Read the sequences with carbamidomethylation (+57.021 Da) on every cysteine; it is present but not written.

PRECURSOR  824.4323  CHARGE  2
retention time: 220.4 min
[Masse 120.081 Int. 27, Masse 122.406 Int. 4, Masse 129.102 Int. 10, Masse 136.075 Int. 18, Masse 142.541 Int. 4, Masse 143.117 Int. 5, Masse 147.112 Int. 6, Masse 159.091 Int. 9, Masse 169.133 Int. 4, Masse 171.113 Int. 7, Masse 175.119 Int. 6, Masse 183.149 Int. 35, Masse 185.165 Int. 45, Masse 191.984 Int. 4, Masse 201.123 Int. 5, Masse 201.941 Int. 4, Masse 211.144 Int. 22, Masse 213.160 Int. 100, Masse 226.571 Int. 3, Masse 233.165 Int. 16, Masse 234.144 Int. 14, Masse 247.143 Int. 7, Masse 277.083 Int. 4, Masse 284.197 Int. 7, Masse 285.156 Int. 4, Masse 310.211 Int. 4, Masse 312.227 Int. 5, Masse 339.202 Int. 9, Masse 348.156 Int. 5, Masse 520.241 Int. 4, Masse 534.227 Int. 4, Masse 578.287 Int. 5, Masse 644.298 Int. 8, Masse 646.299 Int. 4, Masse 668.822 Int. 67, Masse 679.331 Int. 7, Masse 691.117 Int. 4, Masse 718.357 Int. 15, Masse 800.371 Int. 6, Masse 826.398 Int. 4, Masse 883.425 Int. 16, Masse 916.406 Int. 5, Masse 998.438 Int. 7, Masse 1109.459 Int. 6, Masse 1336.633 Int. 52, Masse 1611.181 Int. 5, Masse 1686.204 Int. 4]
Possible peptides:
1) VLVPLQDGFTTDQSK [secure, 99%]
Mods: none; Mass error: -0.9 ppm; Explained intensity: 74%; Backbone bonds with an ion: 9 of 14; Protein match: CARD domain-containing protein (TRIADDRAFT_32738, B3SBJ1); Protein positions: 274-288
Fragment assignments: 120.081 = immonium F, 129.102 = y1-H2O+, 147.112 = y1+, 183.149 = int. PL-CO, 185.165 = a2+, 211.144 = int. PL, 213.160 = b2+, 234.144 = y2+, 310.211 = int. LVP, 312.227 = b3+, 339.202 = int. PLQ, 578.287 = y5+, 668.822 = y12++, 679.331 = y6+, 718.357 = y13++, 826.398 = y7+, 883.425 = y8+, 998.438 = y9+, 1109.459 = y10-NH3+, 1336.633 = y12+

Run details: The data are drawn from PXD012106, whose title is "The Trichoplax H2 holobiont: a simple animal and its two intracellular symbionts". The sample was sourced from Trichoplax sp. H2. Protease for the digest: trypsin. Fragment spectra were generated by HCD and measured on Q Exactive.